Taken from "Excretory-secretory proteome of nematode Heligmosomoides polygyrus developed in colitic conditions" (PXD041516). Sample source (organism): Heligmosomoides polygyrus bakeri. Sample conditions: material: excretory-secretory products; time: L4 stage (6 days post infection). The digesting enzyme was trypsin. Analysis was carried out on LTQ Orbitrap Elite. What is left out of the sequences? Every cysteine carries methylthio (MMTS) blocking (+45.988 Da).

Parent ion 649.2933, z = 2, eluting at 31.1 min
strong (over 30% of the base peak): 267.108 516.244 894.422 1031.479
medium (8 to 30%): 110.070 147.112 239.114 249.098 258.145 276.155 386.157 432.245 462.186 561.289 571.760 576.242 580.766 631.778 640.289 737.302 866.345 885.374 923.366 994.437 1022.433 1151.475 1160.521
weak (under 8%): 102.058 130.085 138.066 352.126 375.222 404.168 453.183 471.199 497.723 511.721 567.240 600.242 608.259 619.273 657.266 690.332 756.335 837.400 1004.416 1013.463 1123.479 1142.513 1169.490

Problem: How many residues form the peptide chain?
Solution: Residue count: 11.

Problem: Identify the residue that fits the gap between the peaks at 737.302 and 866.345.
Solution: Spacing 129.043 -> glutamate (E), residue mass 129.043.

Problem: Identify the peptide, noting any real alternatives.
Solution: HEHGFEEGVEK
Assignment confidence: near certain

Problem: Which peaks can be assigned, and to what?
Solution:
y1 147.11
y2 276.16
y3 375.22
y4 432.25
y5 561.29
y6 690.33
y7 837.40
y8 894.42
y9 1031.48
y9++ 516.24
y10 1160.52
y10++ 580.77
b2 267.11
b3 404.17
b5 608.26
b6 737.30
b7 866.35
b8 923.37
b8++ 462.19
b9 1022.43
b9++ 511.72
b10 1151.48
b10++ 576.24
y1-NH3 130.09
y2-H2O 258.15
y9-H2O 1013.46
y10-H2O 1142.51
y10-H2O++ 571.76
b2-H2O 249.10
b3-H2O 386.16
b8-H2O++ 453.18
b9-H2O 1004.42
b10-H2O++ 567.24
a2 239.11
a9 994.44
a10 1123.48
precursor-H2O++ 640.29
int(EHGF) 471.20
immonium H 110.07

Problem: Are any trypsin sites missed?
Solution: There are none.

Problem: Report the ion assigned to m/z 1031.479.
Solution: mz=1031.479; ion=y9; description=the last 9 residues (HGFEEGVEK), charge 1+

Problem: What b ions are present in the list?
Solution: b2, b3, b5, b6, b7, b8, b9 and b10.

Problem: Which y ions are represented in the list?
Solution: y1, y2, y3, y4, y5, y6, y7, y8, y9 and y10.